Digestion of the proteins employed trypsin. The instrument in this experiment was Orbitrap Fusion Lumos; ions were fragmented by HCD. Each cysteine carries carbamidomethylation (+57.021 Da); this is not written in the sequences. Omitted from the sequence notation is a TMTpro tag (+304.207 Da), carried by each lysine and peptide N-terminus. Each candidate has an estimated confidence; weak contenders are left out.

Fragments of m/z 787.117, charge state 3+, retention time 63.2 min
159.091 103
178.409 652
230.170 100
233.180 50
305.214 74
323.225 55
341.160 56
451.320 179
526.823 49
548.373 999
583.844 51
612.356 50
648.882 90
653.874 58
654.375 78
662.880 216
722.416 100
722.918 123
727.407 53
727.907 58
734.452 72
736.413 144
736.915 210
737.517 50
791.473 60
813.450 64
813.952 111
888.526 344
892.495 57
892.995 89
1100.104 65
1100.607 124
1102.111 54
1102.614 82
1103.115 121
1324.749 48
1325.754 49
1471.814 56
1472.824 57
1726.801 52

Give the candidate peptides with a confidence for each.
KWENGTFPGWPK, near certain

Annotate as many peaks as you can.
| m/z | ion |
|---|---|
| 159.091 | W immonium |
| 305.214 | cleaved tag |
| 341.160 | PGW internal |
| 451.320 | y1 |
| 526.823 | b3^2 |
| 548.373 | y2 |
| 583.844 | b4^2 |
| 612.356 | b5^2 |
| 653.874 | b6-H2O^2 |
| 654.375 | b6-H2O^2 isotope |
| 662.880 | b6^2 |
| 727.407 | b7-H2O^2 |
| 727.907 | b7-NH3^2 |
| 734.452 | y3 |
| 736.413 | b7^2 |
| 736.915 | b7^2 isotope |
| 737.517 | b1 |
| 791.473 | y4 |
| 813.450 | b9^2 |
| 813.952 | b9^2 isotope |
| 888.526 | y5 |
| 1324.749 | b6 |
| 1325.754 | b6 isotope |
| 1471.814 | b7 |
| 1472.824 | b7 isotope |

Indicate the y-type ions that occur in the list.
y1, y2, y3, y4 and y5.

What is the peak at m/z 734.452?
Peak at m/z 734.452, assigned y3: the last 3 residues (WPK), charge 1+.

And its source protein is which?
Splicing factor 3A subunit 3 (SF3A3, Q12874), residues 220 to 231.

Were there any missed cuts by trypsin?
The sequence shows 1: after K1.